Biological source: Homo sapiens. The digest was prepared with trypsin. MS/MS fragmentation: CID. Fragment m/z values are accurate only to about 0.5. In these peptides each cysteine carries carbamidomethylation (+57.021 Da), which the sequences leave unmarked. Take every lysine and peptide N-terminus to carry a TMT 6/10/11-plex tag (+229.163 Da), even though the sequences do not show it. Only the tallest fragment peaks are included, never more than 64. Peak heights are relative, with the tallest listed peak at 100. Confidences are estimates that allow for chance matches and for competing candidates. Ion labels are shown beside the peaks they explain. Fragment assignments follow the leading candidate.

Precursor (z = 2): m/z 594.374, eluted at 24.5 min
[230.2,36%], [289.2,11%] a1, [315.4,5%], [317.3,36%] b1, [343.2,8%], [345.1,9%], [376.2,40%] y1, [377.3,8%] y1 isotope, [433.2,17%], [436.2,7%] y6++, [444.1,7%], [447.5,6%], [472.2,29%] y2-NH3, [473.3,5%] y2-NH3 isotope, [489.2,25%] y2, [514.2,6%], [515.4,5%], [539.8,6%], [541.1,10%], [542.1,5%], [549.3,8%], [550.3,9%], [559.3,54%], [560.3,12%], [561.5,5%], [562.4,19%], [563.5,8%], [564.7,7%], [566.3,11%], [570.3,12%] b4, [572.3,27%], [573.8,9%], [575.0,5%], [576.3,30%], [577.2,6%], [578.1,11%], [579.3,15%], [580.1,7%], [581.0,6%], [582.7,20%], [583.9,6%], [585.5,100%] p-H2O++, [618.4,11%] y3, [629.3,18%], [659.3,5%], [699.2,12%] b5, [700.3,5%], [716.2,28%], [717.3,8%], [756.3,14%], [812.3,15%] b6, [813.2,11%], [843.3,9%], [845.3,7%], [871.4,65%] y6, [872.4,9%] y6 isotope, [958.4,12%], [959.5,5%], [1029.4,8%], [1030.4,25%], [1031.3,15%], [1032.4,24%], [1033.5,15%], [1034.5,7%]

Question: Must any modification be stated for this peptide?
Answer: No, nothing to report.

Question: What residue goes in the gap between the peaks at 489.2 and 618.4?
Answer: Subtraction gives 129.2, which matches the residue mass of glutamate (E) (129.0).

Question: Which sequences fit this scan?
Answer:
- SPGVEIK: strong

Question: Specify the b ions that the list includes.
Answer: b1, b4, b5 and b6.

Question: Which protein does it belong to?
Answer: BTB/POZ domain-containing protein KCTD3 (KCTD3, Q9Y597), residues 711 to 717.

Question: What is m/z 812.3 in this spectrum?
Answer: m/z 812.3 is assigned as b6, that is, the first 6 residues (SPGVEI), charge 1+.

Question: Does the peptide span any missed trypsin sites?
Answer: No, none.